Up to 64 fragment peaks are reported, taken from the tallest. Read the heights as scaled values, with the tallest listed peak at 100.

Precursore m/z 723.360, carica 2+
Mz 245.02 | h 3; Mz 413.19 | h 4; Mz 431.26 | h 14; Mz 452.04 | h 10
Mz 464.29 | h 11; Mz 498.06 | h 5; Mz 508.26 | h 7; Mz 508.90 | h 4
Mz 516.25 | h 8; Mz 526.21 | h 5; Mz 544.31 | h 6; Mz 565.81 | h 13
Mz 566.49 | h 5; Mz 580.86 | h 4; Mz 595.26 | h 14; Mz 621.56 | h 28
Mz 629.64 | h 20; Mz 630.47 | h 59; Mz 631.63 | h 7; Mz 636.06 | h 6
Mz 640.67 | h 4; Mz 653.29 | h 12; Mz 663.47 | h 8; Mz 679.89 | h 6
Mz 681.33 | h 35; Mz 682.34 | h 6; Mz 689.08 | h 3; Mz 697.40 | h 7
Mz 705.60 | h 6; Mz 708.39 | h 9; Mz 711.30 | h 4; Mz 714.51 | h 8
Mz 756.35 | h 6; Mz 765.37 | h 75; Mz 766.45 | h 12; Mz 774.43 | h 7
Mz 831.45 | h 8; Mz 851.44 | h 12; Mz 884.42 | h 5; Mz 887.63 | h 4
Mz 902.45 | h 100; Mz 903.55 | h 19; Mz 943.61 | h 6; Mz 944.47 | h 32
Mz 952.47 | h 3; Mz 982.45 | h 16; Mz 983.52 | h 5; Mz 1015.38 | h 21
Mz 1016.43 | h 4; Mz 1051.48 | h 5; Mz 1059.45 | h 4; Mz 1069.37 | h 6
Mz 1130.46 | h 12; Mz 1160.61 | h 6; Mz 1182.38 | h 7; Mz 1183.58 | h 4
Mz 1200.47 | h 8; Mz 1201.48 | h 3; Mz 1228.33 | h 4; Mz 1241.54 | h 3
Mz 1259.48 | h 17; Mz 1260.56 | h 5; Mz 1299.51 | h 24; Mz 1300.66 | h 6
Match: SVEDIHGLMSMVK - 99%
Modifications: none | Calculated mass: 1444.7054 Da | Intensity explained: 74% | Backbone bonds with an ion: 12 of 12 | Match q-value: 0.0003 | From protein: Eukaryotic translation initiation factor 3 subunit A (Os01g0120800, Q0JR43) | Location: 253-265 | Taxon: Oryza sativa | Measured neutral mass: 1444.705 Da | Order not shown by the fragments: none
Annotation:
- y(4), 464.29
- y(5), 595.26
- y(6), 708.39
- y(7), 765.37
- y(8), 902.45
- y(8)++, 452.04
- y(9), 1015.38
- y(9)++, 508.26
- y(10), 1130.46
- y(10)++, 565.81
- y(11), 1259.48
- y(11)++, 630.47
- y(12)++, 679.89
- b(4), 431.26
- b(5), 544.31
- b(6), 681.33
- b(8), 851.44
- b(9), 982.45
- b(10), 1069.37
- b(11), 1200.47
- b(12), 1299.51
- y(8)-H2O, 884.42
- y(11)-H2O, 1241.54
- b(4)-H2O, 413.19
- b(5)-H2O, 526.21
- b(10)-H2O, 1051.48
- a(5), 516.25
- a(6), 653.29
- precursor-H2O++, 714.51
- b(6) M+1, 682.34
- y(7) M+1, 766.45
- y(8) M+1, 903.55
- b(9) M+1, 983.52
- y(9) M+1, 1016.43
- b(11) M+1, 1201.48
- y(11) M+1, 1260.56
- b(12) M+1, 1300.66

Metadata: This one is from Oryza sativa. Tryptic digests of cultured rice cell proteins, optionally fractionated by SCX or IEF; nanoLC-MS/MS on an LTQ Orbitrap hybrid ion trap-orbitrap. The sample: material: undifferentiated cultured cells; extract: tryptic digest. Peptides were generated by digestion with trypsin. Instrument | LTQ Orbitrap. Fragment m/z values are accurate only to about 0.5.